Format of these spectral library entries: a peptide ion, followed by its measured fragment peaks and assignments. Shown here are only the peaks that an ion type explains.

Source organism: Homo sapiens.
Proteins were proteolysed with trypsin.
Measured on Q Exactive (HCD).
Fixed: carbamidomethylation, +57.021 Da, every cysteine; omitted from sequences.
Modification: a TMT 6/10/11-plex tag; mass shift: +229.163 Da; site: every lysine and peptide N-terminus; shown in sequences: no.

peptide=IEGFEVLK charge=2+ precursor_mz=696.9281
    120.08  27 immonium F
    230.17  999 tag ion
    277.12  17 int. FE
    315.26  289 a1
    334.14  45 int. EGF
    342.20  11 int. EVL
    343.25  252 b1
    376.28  470 y1
    444.30  82 a2
    463.18  50 int. EGFE
    472.30  253 b2
    489.36  300 y2
    529.32  102 b3
    588.43  185 y3
    648.39  118 a4
    676.39  148 b4
    717.47  75 y4
    777.43  87 a5
    805.43  413 b5
    864.54  42 y5
    876.50  23 a6
    904.50  239 b6
    921.56  138 y6
    1017.58  121 b7
    1050.60  173 y7
Probability: 0.99

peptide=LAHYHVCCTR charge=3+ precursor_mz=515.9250
    133.04  42 immonium C(cam)
    136.08  453 immonium Y
    158.09  150 y1-NH3
    175.12  411 y1
    209.14  223 int. HV-CO
    230.17  621 tag ion
    237.13  82 int. HV
    259.14  43 y2-NH3
    273.13  138 int. HY-CO
    276.17  33 y2
    301.13  202 int. HY
    315.26  79 a1
    321.07  35 int. CC
    343.25  387 b1
    386.30  59 a2
    414.29  999 b2
    416.68  137 y6²⁺
    419.17  41 y3-NH3
    426.24  48 b5²⁺
    436.19  56 y3
    523.36  298 a3
    551.35  745 b3
    579.20  58 y4-NH3
    596.23  583 y4
    686.42  82 a4
    695.30  627 y5
    714.41  330 b4
    832.36  255 y6
    995.41  55 y7
Probability: 0.99

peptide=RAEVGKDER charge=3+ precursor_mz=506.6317
    157.11  25 y1-H2O
    158.09  55 y1-NH3
    175.12  390 y1
    230.17  199 tag ion
    286.15  74 y2-H2O
    287.13  67 y2-NH3
    304.16  999 y2
    386.27  66 b1
    440.28  22 b2-NH3
    466.77  32 y6²⁺
    500.63  31 precursor-H2O³⁺
    500.96  251 precursor-NH3³⁺
    550.35  24 b6²⁺
    566.81  85 y8²⁺
    569.33  78 b3-NH3
    586.35  24 b3
    598.86  22 b7-H2O²⁺
    599.35  373 b7-NH3²⁺
    607.87  776 b7²⁺
Probability: 0.95

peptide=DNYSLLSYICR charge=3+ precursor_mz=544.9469
    136.08  999 immonium Y
    158.09  103 y1-NH3
    173.13  66 int. SL-CO
    175.12  387 y1
    201.12  94 int. SL
    223.11  250 int. YS-CO
    230.17  476 tag ion
    251.10  215 int. YS
    274.12  84 int. IC
    318.12  407 y2-NH3
    335.15  211 y2
    345.20  225 b1
    346.18  49 int. YSL-H2O
    364.19  87 int. YSL
    431.21  94 y3-NH3
    431.25  164 a2
    448.23  345 y3
    459.24  759 b2
    594.31  422 a3
    611.30  282 y4
    622.30  567 b3
    681.34  253 a4
    691.33  692 b4-H2O
    698.33  889 y5
    709.34  933 b4
    793.41  67 y6-H2O
    794.43  246 a5
    804.41  123 b5-H2O
    811.41  327 y6
    822.42  348 b5
    924.50  77 y7
Probability: 0.99